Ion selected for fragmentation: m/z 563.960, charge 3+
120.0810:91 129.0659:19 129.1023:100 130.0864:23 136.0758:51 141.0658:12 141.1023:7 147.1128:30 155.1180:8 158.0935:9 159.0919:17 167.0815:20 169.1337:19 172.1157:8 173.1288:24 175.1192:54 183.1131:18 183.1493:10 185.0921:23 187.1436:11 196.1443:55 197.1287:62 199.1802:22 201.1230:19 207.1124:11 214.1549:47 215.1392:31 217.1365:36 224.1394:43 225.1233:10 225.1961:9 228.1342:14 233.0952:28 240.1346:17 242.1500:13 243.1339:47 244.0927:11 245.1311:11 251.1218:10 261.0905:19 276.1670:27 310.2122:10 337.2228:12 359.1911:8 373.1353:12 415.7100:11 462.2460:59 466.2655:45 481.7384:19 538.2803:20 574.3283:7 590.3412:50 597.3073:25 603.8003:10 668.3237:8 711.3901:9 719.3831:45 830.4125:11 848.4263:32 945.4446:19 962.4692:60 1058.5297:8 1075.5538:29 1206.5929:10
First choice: QLIEMLNEEKWTR
ID confidence: 0.99
Chemical formula: C74H120N20O23S; Monoisotopic mass: 1688.8556 Da; Intensity explained: 56%; Bond coverage: 11 of 12; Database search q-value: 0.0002; Protein: Transcription elongation factor GreA (greA, Q73J81); Protein's organism: Treponema denticola; Residues the ladder does not order: Q1-L2
Fragment ions: 158.09 [y_1-NH3], 159.09 [immonium W], 175.12 [y_1], 214.15 [a_2], 215.14 [internal IE-CO], 217.14 [internal ML-CO], 224.14 [b_2-H2O], 225.12 [b_2-NH3], 228.13 [internal LN], 233.10 [internal EM-CO], 242.15 [b_2], 243.13 [internal IE], 244.09 [internal NE], 245.13 [internal ML], 261.09 [internal EM], 276.17 [y_2], 337.22 [b_3-H2O], 373.14 [internal NEE], 415.71 [y_6-H2O 2+], 462.25 [y_3], 466.27 [b_4-H2O], 481.74 [y_7 2+], 538.28 [y_8 2+], 590.34 [y_4], 597.31 [b_5-H2O], 603.80 [y_9 2+], 668.32 [y_10 2+], 719.38 [y_5], 830.41 [y_6-H2O], 848.43 [y_6], 945.44 [y_7-NH3], 962.47 [y_7], 1058.53 [y_8-NH3], 1075.55 [y_8], 1206.59 [y_9]

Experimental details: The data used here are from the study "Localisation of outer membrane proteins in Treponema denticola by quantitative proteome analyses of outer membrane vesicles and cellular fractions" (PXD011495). The specimen is from Treponema denticola ATCC 35405. Sample details: strain: ATCC 35405. The enzyme used for digestion was trypsin. Data acquired on Q Exactive.